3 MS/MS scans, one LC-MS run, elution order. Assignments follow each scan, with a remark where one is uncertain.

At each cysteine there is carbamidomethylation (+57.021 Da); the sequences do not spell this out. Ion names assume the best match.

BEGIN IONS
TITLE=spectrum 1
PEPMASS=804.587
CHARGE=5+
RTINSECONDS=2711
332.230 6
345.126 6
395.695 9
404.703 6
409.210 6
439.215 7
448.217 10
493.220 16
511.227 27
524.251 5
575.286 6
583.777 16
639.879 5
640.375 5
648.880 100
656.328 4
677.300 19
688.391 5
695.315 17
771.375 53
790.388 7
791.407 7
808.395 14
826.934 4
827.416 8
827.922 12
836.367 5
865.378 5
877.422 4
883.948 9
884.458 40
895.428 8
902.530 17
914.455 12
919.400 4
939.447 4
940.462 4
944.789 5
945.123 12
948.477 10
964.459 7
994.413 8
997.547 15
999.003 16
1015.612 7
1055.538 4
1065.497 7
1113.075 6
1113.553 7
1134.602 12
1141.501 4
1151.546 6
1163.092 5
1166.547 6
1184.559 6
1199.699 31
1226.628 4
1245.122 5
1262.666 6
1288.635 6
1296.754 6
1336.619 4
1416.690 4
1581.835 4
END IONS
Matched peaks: 771.38 = y_7, 884.46 = y_8 +L, 997.55 = y_9 +I, 1134.60 = y_10 +H, 1262.67 = y_11 +Q, 1581.84 = y_14 +TAF, 791.41 = y_14^2+, 826.93 = y_15^2+ +A, 883.95 = y_16^2+ +N, 948.48 = y_17^2+ +E, 999.00 = y_18^2+ +T, 1055.54 = y_19^2+ +L, 1163.09 = y_21^2+ +TN, 1416.69 = y_25^2+, 944.79 = y_25^3+, 511.23 = b_5, 695.32 = b_7 +PS, 808.40 = b_8 +I, 404.70 = b_8^2+, 895.43 = b_9 +S, 448.22 = b_9^2+, 1184.56 = b_12 +STT, 493.22 = b_5-H2O, 677.30 = b_7-H2O, 790.39 = b_8-H2O, 395.70 = b_8-H2O^2+, 877.42 = b_9-H2O, 439.22 = b_9-H2O^2+, 964.46 = b_10-H2O, 1065.50 = b_11-H2O, 1166.55 = b_12-H2O, 583.78 = b_12-H2O^2+, 345.13 = int(PCS), 945.12 = y_25^3+ M+1
Plausible peptides:
* HTNSAPSISSTTPCSYTNLTENATAFQHILPSSTSHR as its M+3 isotope	very likely
Theoretical neutral mass: 4014.8766 Da; Share of listed intensity explained: 57%; Bonds covered: 17 of 36

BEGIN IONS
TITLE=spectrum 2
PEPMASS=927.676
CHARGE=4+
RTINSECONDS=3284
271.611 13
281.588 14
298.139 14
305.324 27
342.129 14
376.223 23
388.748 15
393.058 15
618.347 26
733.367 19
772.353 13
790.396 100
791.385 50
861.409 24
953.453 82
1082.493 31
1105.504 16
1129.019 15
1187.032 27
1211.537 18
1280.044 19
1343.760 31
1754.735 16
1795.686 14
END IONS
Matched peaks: 376.22 = y_4, 618.35 = y_6 +LE, 733.37 = y_7 +D, 790.40 = y_8 +G, 953.45 = y_9 +Y, 1082.49 = y_10 +E, 1211.54 = y_11 +E, 1105.50 = y_20^2+, 1187.03 = y_21^2+ +Y, 861.41 = b_9, 772.35 = b_8-H2O, 298.14 = int(EPA), 342.13 = int(PED)
Plausible peptides:
* LQGFEGASAISSNAYFGRPEDEPAEEYGDLESAAK as its M+2 isotope	toss-up
* LQGFEGASAISSN[Deamidated]AYFGRPEDEPAEEYGDLESAAK as its M+1 isotope	toss-up
Deamidation and a 13C precursor both add about 1 Da.

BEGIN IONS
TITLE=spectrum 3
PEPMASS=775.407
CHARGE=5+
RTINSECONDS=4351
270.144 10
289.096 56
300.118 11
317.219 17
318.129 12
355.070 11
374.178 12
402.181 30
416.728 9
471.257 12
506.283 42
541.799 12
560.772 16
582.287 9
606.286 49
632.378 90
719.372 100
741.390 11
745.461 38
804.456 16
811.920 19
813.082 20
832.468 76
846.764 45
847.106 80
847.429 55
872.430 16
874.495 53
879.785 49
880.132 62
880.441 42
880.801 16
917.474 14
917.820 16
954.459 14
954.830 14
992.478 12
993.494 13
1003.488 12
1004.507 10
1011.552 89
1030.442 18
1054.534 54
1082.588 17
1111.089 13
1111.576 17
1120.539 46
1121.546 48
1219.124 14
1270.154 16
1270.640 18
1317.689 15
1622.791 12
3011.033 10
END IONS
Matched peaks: 317.22 = y_3 +GIK, 632.38 = y_6 +PAF, 745.46 = y_7 +L, 874.50 = y_8 +E, 1011.55 = y_9 +H, 506.28 = y_9^2+, 1082.59 = y_10 +A, 541.80 = y_10^2+, 1054.53 = y_20^2+, 1111.09 = y_21^2+ +I, 1219.12 = y_23^2+ +SE, 813.08 = y_23^3+, 846.76 = y_24^3+ +T, 879.79 = y_25^3+ +V, 917.47 = y_26^3+ +I, 606.29 = b_5, 719.37 = b_6 +I, 832.47 = b_7 +I, 416.73 = b_7^2+, 992.48 = b_8 +C, 1120.54 = b_9 +Q, 560.77 = b_9^2+, 804.46 = a_7, 289.10 = int(CQ), 300.12 = int(TSE-H2O), 318.13 = int(TSE), 402.18 = int(ICQ), 471.26 = int(NKDI), 847.11 = y_24^3+ M+1, 1121.55 = b_9 M+1
Plausible peptides:
* FTNKDIICQIVTSEISGDKVFSAAYAHELPAFGIK as its M+3 isotope	very likely
Theoretical neutral mass: 3868.9710 Da; Share of listed intensity explained: 72%; Bonds covered: 16 of 34

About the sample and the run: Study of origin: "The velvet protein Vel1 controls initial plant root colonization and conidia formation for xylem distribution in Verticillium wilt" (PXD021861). The biological material was derived from Verticillium dahliae JR2. Sample details: strain: JR2; material: vegetative mycelium; medium: potato dextrose medium; time: 72 h growth; extract: GFP-Trap affinity pull-down eluate. Proteolytic enzyme: trypsin. Acquisition: HCD on Q Exactive HF.